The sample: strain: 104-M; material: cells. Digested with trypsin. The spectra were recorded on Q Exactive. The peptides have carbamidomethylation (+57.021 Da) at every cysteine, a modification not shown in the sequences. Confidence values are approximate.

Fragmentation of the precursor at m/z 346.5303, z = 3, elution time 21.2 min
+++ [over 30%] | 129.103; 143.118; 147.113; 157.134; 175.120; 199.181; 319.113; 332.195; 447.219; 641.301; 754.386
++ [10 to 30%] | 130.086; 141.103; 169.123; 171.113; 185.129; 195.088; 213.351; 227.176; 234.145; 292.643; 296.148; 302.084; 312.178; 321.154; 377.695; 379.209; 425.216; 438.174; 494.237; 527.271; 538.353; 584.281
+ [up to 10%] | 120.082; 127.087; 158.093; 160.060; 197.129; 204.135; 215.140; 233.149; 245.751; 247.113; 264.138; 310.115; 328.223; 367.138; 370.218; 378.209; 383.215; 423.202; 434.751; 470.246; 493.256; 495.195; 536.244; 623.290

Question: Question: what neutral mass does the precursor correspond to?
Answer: The neutral mass is 1036.569 Da, from (m/z − 1.00728) × 3.

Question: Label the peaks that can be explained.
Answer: y1 at 147.11, y2 at 204.14, y4 at 332.20, y5 at 447.22, y6 at 584.28, y6(2+) at 292.64, y7 at 641.30, y7(2+) at 321.15, y8 at 754.39, y8(2+) at 377.70, b2 at 171.11, y1-H2O at 129.10, y1-NH3 at 130.09, a2 at 143.12, int(GHN(deam)) at 310.12, int(GHN(deam)G) at 367.14, int(IGHN(deam)) at 423.20

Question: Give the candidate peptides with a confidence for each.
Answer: VALIGHN(deam)GAGK - confident, 99%

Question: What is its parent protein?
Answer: RfbE, O-antigen export system ATP-binding protein RfbE (rfbE, Q57EK6), residues 62 to 72.

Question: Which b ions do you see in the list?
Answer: b2.

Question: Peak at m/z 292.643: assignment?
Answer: The peak at m/z 292.643 belongs to y6(2+), i.e. the last 6 residues (HNGAGK), charge 2+.

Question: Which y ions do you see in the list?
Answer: y1, y2, y4, y5, y6, y7 and y8.